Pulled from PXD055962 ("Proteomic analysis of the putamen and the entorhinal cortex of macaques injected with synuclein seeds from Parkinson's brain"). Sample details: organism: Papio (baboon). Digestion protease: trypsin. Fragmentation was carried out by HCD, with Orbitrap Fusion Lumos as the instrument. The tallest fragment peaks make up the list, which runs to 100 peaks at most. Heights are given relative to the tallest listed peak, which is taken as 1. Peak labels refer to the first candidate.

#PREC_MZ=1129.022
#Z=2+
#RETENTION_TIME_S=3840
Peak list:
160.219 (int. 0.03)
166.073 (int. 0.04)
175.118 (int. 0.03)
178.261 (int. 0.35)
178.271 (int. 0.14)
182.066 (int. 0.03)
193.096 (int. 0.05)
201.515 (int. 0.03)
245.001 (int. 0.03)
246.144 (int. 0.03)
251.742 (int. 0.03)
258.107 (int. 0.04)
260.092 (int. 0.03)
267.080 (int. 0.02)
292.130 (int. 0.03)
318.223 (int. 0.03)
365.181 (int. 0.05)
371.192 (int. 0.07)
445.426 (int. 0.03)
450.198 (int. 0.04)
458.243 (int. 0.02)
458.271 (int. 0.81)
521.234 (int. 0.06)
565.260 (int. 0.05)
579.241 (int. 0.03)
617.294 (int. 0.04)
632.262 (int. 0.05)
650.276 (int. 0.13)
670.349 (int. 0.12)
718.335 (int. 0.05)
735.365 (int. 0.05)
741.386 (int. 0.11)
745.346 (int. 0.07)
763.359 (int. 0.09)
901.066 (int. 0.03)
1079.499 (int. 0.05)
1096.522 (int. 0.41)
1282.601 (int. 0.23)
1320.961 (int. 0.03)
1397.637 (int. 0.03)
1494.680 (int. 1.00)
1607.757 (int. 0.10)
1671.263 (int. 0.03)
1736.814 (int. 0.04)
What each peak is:
175.12 → y1 +R
458.27 → y4 +PSV
670.35 → y6 +PD
741.39 → y7 +A
1096.52 → y10 +PEE
1282.60 → y11 +W
1397.64 → y12 +D
1494.68 → y13 +P
1607.76 → y14 +L
1736.81 → y15 +E
521.23 → b5
650.28 → b6 +E
763.36 → b7 +L
1079.50 → y10-NH3
632.26 → b6-H2O
745.35 → b7-H2O
735.37 → a7
258.11 → QE internal
292.13 → YQ internal
371.19 → QEL internal
450.20 → TGYQ internal
Shortlist:
#1 ATGYQELPDWPEEAPDPSVR 0.99
Elemental formula: C100H145N25O35; Explained intensity: 75%; Backbone bonds with an ion: 10 of 19